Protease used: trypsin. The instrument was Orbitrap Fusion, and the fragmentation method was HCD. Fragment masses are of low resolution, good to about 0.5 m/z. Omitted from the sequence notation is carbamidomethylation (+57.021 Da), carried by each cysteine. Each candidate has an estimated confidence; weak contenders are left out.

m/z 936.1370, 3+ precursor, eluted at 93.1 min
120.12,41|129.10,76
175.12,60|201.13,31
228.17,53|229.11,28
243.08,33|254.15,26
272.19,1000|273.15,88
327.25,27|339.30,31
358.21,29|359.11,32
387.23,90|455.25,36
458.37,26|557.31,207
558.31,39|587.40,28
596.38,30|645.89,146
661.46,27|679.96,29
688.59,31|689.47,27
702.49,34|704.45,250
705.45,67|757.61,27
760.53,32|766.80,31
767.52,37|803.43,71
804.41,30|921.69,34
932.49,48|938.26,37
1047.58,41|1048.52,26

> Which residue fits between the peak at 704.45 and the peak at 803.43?
Here the gap is 98.98, a match for valine (V) with its residue mass of 99.07.

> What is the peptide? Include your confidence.
VKVQSFAGTDAADIELNDEVFGLDPR, 0.99

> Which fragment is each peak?
y1 +R at 175.12, y2 +P at 272.19, y3 +D at 387.23, y5 +GL at 557.31, y6 +F at 704.45, y7 +V at 803.43, y8 +E at 932.49, y9 +D at 1047.58, b2 +VK at 228.17, b3 +V at 327.25, b4 +Q at 455.25, b7 +SFA at 760.53, b13++ at 645.89, b15++ +IE at 766.80, y2-H2O at 254.15, imm. F at 120.12, y5 iso1 at 558.31, y6 iso1 at 705.45, y7 iso1 at 804.41, y9 iso1 at 1048.52

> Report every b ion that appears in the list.
b2, b3, b4, b7, b13 and b15.

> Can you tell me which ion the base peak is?
At m/z 272.19 the ion is y2, which denotes the last 2 residues (PR), charge 1+.